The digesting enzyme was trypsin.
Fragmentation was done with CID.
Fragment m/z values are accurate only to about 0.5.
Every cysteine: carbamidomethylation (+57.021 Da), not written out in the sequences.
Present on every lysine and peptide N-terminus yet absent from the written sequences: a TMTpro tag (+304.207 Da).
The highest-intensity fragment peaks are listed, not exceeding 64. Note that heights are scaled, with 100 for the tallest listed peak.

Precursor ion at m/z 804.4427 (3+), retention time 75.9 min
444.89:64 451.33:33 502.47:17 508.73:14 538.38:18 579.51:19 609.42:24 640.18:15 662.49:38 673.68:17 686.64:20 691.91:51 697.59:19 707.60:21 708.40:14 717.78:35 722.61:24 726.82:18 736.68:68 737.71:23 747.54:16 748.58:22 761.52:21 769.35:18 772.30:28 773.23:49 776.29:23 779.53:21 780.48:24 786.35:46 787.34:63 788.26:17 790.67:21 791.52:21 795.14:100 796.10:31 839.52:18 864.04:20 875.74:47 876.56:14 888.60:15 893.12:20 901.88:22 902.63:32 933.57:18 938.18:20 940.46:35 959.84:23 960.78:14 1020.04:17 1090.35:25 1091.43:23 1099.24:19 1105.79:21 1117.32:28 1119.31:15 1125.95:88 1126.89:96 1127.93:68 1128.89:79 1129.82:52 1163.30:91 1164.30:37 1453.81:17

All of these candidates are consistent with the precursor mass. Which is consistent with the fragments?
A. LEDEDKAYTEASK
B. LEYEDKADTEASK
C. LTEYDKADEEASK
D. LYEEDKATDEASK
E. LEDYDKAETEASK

LEDYDKAETEASK, candidate E.

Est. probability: 99%
Interpreted peaks: {"451.33": "y1+", "538.38": "y2+", "609.42": "y3+", "839.52": "y5+", "736.68": "y8++", "875.74": "y10++", "662.49": "b3+", "940.46": "b5+", "722.61": "b7++", "787.34": "b8++", "901.88": "b10++", "893.12": "b10-H2O++"}